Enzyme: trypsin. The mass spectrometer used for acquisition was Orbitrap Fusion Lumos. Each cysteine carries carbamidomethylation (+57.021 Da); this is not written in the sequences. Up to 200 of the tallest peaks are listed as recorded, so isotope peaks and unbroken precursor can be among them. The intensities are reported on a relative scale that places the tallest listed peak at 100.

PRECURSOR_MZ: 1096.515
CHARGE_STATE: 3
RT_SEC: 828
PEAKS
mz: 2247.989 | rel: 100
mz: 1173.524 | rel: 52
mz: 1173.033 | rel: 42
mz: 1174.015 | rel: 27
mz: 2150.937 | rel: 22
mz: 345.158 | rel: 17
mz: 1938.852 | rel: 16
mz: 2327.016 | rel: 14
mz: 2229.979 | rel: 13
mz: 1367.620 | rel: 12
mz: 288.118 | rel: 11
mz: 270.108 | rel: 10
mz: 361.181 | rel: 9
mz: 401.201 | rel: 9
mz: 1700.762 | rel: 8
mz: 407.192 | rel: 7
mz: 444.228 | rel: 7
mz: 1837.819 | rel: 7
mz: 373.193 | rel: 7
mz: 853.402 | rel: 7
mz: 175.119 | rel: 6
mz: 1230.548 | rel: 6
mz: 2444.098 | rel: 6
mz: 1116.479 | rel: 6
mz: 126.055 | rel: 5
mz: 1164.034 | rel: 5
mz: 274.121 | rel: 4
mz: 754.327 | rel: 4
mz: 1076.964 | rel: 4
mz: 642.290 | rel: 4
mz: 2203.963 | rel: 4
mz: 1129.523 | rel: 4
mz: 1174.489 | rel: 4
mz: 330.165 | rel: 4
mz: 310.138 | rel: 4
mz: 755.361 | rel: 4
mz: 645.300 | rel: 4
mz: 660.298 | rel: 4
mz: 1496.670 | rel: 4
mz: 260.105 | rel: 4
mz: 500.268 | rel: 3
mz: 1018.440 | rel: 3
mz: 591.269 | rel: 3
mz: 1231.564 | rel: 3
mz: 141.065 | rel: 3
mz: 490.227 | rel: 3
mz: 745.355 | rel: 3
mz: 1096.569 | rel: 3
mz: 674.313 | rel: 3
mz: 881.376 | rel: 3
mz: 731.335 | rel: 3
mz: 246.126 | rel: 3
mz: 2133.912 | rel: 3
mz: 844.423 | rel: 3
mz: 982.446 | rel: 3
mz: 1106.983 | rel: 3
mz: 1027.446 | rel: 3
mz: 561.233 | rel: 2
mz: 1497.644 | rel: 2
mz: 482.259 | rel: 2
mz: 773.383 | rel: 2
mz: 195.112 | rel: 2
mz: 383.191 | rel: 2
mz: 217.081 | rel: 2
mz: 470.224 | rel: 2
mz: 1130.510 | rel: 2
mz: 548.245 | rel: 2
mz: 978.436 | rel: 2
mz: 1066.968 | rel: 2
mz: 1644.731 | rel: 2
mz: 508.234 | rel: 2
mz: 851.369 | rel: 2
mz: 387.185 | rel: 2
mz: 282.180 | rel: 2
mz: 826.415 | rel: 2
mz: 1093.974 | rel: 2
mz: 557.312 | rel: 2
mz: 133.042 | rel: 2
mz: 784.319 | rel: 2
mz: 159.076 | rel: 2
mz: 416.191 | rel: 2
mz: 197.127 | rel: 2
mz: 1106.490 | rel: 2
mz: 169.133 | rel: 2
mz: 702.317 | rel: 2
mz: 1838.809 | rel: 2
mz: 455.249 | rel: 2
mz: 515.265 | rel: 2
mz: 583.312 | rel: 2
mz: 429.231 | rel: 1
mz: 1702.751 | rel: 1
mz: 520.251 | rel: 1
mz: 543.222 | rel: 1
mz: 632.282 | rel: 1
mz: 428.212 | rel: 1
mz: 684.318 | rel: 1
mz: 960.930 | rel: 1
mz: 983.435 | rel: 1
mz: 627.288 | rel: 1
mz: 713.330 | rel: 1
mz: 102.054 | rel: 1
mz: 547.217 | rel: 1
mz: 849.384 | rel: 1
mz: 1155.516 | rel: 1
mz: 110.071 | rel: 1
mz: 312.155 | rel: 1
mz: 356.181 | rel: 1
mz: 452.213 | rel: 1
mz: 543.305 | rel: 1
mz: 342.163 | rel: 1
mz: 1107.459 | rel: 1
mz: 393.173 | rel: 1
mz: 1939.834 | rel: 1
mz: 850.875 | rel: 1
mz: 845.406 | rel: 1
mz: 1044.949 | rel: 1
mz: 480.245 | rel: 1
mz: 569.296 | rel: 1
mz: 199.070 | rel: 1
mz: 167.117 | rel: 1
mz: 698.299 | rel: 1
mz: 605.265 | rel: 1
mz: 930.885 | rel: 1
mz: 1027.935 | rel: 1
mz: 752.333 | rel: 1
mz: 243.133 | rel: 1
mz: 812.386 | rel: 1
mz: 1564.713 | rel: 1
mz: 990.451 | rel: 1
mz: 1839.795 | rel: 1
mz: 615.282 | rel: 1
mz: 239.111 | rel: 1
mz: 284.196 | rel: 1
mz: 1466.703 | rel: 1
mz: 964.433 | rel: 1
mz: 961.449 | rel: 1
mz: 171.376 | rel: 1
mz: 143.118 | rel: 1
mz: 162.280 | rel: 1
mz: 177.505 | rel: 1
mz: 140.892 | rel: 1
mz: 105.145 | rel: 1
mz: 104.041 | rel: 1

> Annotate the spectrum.
y1	175.119
y3	361.181
y4	490.227
y5	591.269
y6	754.327
y7	853.402
y8	982.446
y9	1129.523
y10	1230.548
y11	1367.620
y11++	684.318
y12	1496.670
y14	1700.762
y14++	850.875
y15	1837.819
y16	1938.852
y17++	1027.446
y18	2150.937
y19	2247.989
y20++	1173.033
y21	2444.098
b2	159.076
b3	288.118
b4	401.201
b5	500.268
b6	660.298
b7	773.383
b8	844.423
y8-H2O	964.433
y16-H2O++	960.930
y17-H2O++	1018.440
y18-NH3	2133.912
y18-H2O++	1066.968
y19-H2O	2229.979
y20-H2O	2327.016
y20-H2O++	1164.034
b2-H2O	141.065
b3-H2O	270.108
b4-H2O	383.191
b5-H2O	482.259
b6-H2O	642.290
b7-H2O	755.361
b8-H2O	826.415
int PP-CO	167.117
int VP-CO	169.133
int PP	195.112
int VP	197.127
int SE-H2O	199.070
int SE	217.081
int EI	243.133
int CL-CO	246.126
int VC	260.105
int CL	274.121
int LAV	284.196
int PPD	310.138
int SEI-H2O	312.155
int SEI	330.165
int CLA	345.158
int PPPD	407.192
int SEIV	429.231
int VCLA	444.228
int PPDTH	548.245
int PPDTHG	605.265
int PPPDTH	645.300
imm(E)	102.054
imm(H)	110.071
imm(C(cam))	133.042
y14++ isotope	851.369
y15 isotope	1838.809

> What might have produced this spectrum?
ASEIVCLAVPPPDTHGFEHTFEVYTEGER
Confidence in the match: very high, 99%

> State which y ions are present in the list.
y1, y3, y4, y5, y6, y7, y8, y9, y10, y11, y12, y14, y15, y16, y17, y18, y19, y20 and y21.